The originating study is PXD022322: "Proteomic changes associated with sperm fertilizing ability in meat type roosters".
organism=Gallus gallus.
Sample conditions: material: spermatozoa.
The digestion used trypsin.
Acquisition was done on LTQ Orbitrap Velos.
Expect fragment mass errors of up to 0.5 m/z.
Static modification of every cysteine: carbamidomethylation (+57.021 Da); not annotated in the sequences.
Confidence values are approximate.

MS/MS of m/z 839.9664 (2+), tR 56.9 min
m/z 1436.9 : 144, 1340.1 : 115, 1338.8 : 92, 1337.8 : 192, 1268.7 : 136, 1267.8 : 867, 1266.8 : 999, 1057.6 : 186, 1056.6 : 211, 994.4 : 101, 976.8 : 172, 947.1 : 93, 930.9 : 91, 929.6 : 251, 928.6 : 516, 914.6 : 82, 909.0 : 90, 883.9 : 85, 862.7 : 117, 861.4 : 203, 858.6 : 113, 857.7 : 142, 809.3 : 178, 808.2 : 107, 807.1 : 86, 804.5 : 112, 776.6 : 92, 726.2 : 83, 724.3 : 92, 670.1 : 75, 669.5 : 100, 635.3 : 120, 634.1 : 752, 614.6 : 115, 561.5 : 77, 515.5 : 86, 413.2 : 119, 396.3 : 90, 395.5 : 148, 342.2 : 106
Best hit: QNVAPLQANEVNIIR
Confidence in the match: almost certain
Not ruled out: none
Modifications: none; Molecular formula: C72H123N23O23; Calculated monoisotopic mass: 1677.9162 Da; Precursor mass error: +1.2 ppm; Matched intensity: 62%; Backbone bonds with an ion: 7 of 14; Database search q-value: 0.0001; Protein: Dynein axonemal heavy chain 17 (DNAH17, A0A8V1ALF6); Taxon: Gallus gallus; Order not shown by the fragments: Q1-N2, P5-L6, A8-E10, N12-R15
Assignments:
m/z 1436.9 : 144 [y13], 1340.1 : 115 [?], 1338.8 : 92 [y12 iso1], 1337.8 : 192 [y12], 1268.7 : 136 [?], 1267.8 : 867 [y11 iso1], 1266.8 : 999 [y11], 1057.6 : 186 [?], 1056.6 : 211 [y9], 994.4 : 101 [?], 976.8 : 172 [?], 947.1 : 93 [?], 930.9 : 91 [?], 929.6 : 251 [y8 iso1], 928.6 : 516 [y8], 914.6 : 82 [?], 909.0 : 90 [?], 883.9 : 85 [?], 862.7 : 117 [?], 861.4 : 203 [?], 858.6 : 113 [?], 857.7 : 142 [?], 809.3 : 178 [?], 808.2 : 107 [?], 807.1 : 86 [?], 804.5 : 112 [b8-H2O], 776.6 : 92 [?], 726.2 : 83 [?], 724.3 : 92 [?], 670.1 : 75 [?], 669.5 : 100 [y12++], 635.3 : 120 [?], 634.1 : 752 [y11++], 614.6 : 115 [y5], 561.5 : 77 [?], 515.5 : 86 [y4], 413.2 : 119 [b4], 396.3 : 90 [?], 395.5 : 148 [?], 342.2 : 106 [b3]